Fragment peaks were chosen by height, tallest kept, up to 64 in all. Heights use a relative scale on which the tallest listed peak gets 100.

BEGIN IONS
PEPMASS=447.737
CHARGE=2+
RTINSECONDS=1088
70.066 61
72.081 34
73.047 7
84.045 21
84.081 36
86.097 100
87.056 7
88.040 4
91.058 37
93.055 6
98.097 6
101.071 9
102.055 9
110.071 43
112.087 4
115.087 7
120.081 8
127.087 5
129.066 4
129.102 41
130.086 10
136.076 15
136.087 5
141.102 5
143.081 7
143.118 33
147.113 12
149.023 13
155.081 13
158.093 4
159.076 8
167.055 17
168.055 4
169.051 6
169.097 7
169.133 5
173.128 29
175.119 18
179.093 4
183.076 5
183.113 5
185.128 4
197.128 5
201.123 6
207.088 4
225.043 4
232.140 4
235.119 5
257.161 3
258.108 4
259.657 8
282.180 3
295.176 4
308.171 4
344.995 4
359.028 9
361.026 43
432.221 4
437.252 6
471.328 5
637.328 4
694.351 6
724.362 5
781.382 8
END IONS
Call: LSAE(cam)YVR
Certainty: 50%
Other candidates: something unlisted, 50%
Observed mass: 893.459 Da
Assigned peaks: 72.081 -> imm. V, 86.097 -> imm. L/I, 112.087 -> imm. R-NH3, 136.076 -> imm. Y, 158.093 -> y1-NH3+, 173.128 -> a2+, 175.119 -> y1+, 183.113 -> b2-H2O+, 201.123 -> b2+, 257.161 -> y2-NH3+, 437.252 -> y3+, 694.351 -> y5+, 781.382 -> y6+

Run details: The proteins underwent trypsin digestion. Fragmentation by HCD.